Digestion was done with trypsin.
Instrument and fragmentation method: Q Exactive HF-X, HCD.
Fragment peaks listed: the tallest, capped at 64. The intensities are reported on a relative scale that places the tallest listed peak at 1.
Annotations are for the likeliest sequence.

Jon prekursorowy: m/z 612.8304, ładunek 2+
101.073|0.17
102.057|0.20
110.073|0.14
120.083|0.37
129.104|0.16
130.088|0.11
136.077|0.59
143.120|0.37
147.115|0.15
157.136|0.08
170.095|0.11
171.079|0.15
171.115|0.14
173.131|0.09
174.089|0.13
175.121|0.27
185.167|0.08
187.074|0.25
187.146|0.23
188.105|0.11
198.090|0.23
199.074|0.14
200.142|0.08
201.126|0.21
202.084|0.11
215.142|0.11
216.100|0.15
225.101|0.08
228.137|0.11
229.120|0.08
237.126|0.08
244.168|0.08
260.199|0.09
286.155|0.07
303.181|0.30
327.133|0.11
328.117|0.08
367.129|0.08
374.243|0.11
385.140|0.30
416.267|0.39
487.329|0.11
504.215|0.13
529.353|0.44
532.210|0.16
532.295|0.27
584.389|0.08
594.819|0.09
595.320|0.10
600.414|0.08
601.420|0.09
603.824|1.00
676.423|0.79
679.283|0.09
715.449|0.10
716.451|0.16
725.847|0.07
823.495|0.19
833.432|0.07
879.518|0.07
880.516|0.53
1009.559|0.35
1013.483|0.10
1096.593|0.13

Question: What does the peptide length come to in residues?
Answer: Peptide length = 10 residues.

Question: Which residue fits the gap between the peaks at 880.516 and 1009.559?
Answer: The gap is 129.043, which matches glutamate (E), residue mass 129.043.

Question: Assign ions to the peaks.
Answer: y1 +R = 175.121, y2 +Q = 303.181, y3 +I = 416.267, y4 +L = 529.353, y5 +F = 676.423, y6 +F = 823.495, y7 +G = 880.516, y8 +E = 1009.559, y9 +S = 1096.593, b2 +QS = 216.100, y2-NH3 = 286.155, b2-H2O = 198.090, b2-NH3 = 199.074, b3-H2O = 327.133, b3-NH3 = 328.117, b4-NH3 = 385.140, b5-NH3 = 532.210, b6-NH3 = 679.283, a1 = 101.073, a2 = 188.105, precursor-H2O²⁺ = 603.824, int. EG = 187.074, immonium E = 102.057, immonium F = 120.083

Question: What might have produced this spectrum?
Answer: QSEGFFLIQR - almost certain, 99%
Probable co-eluting peptide: NSLSHNLSTYDLLNIK/3 at m/z 611.33, with y1 = 147.115, b2 = 202.084, y2 = 260.199, y3 = 374.243, y4 = 487.329, y5 = 600.414, y6 = 715.449